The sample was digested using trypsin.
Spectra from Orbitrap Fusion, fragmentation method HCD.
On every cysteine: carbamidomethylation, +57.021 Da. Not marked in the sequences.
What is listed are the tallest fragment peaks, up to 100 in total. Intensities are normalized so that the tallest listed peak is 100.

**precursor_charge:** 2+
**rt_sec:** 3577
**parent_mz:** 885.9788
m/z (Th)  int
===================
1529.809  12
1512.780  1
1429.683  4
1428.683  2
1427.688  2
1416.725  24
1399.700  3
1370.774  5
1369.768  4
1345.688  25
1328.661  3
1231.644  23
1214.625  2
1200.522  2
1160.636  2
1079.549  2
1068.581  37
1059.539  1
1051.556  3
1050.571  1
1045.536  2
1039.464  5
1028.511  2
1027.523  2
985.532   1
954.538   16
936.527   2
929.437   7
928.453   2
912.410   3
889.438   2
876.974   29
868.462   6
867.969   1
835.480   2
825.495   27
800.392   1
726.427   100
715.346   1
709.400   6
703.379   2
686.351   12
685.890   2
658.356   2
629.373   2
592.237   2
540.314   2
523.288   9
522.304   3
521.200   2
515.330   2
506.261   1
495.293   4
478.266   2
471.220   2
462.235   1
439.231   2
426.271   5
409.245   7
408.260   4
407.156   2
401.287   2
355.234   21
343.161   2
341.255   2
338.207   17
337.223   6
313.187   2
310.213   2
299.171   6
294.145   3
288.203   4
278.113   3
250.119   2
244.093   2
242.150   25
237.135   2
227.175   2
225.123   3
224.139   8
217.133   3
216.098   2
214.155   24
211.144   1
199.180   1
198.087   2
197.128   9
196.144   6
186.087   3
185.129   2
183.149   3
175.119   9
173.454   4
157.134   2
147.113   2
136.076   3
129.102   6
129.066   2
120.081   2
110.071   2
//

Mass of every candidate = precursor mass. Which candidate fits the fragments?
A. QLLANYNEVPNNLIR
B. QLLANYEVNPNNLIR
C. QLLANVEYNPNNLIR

Answer: A
Compare the matched b and y ions: 19 for A, 17 for B and 15 for C.

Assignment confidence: confident
Identified fragments: 726.427 y6, 1068.581 y9, 876.974 p-H2O^2, 825.495 y7, 242.150 b2, 1345.688 y11, 214.155 a2, 1416.725 y12, 1231.644 y10, 355.234 b3, 338.207 b3-NH3, 954.538 y8, 686.351 b6-NH3, 1529.809 y13, 175.119 y1, 523.288 b5-NH3, 197.128 internal VP, 224.139 b2-H2O, 929.437 b8-NH3, 409.245 b4-NH3, 709.400 y6-NH3, 299.171 internal LAN, 337.223 b3-H2O, 426.271 b4, 408.260 b4-H2O, 288.203 y2, 225.123 b2-NH3, 522.304 b5-H2O, 136.076 immonium Y, 1051.556 y9-NH3, 1328.661 y11-NH3, 278.113 internal NY, 186.087 internal AN, 1399.700 y12-NH3, 185.129 internal LA, 928.453 b8-H2O, 157.134 internal LA-CO, 401.287 y3, 521.200 internal NYNE, 936.527 y8-H2O, 1027.523 b9-H2O, 540.314 b5, 343.161 internal NEV, 515.330 y4, 227.175 internal LL, 629.373 y5, 439.231 internal PNNL, 703.379 b6, 250.119 internal NY-CO, 1045.536 b9, 244.093 internal NE, 407.156 internal YNE, 1028.511 b9-NH3, 1214.625 y10-NH3, 216.098 internal NE-CO, 1050.571 y9-H2O, 1512.780 y13-NH3, 462.235 internal LANY, 199.180 internal LL-CO, 800.392 b7-NH3